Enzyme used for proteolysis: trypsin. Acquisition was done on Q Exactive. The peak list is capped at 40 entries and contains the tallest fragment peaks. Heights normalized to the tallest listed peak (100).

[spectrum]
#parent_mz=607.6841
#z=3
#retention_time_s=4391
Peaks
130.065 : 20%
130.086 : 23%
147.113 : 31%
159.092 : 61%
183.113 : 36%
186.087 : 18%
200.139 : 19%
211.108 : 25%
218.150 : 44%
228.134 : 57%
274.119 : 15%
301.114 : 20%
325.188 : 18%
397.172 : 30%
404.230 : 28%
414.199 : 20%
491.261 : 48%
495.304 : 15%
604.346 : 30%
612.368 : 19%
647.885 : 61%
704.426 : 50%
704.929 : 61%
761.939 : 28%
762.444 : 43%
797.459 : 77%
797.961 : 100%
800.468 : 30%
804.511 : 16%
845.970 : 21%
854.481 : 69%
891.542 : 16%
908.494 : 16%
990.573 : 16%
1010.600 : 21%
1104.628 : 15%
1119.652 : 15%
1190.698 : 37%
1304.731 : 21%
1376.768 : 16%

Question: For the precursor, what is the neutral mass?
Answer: That works out to 1820.030 Da: (m/z − 1.00728) × 3.

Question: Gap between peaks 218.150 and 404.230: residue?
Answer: The two peaks differ by 186.080; this matches tryptophan (W), residue mass 186.079.

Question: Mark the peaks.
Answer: y1 +K 147.11, y2 +A 218.15, y3 +W 404.23, y4 +S 491.26, y5 +I 604.35, y7 +PV 800.47, y9 +PL 1010.60, y11^2 +GR 612.37, y12^2 +A 647.89, y13^2 +I 704.43, y14^2 +D 761.94, y15^2 +A 797.46, y16^2 +N 854.48, b2 +IN 228.13, b4 +AD 414.20, b9 908.49, y1-17 130.09, y16-17^2 845.97, b2-17 211.11, b4-17 397.17, a2 200.14, int(NA) 186.09, int(SW) 274.12, int(NAD) 301.11, Imm-W 159.09, y13^2 iso1 704.93, y14^2 iso1 762.44, y15^2 iso1 797.96

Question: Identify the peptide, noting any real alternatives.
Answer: INADIAGRPLPVISWAK (confidence 0.99)

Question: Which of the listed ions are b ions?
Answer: b2, b4 and b9.